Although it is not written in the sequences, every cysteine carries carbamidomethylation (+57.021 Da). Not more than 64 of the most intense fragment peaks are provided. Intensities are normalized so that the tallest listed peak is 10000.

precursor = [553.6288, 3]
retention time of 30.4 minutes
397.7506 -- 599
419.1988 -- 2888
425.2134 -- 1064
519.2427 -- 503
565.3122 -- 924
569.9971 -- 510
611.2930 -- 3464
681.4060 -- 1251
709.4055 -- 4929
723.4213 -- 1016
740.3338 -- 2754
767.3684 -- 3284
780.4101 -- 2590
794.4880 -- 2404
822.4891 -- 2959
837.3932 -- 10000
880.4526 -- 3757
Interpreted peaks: 425.2134: y_3; 611.2930: y_4; 740.3338: y_5; 837.3932: y_6; 419.1988: y_6(2+); 780.4101: y_13(2+); 709.4055: b_7; 822.4891: b_8; 681.4060: a_7; 794.4880: a_8
Ranking:
1. VPGRDIAIPEWYSR (90%)
Modified residues: none
Mass error: +4.2 ppm
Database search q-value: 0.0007

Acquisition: The biological material was derived from Arabidopsis thaliana. Cleaved with trypsin. The data come from Q Exactive.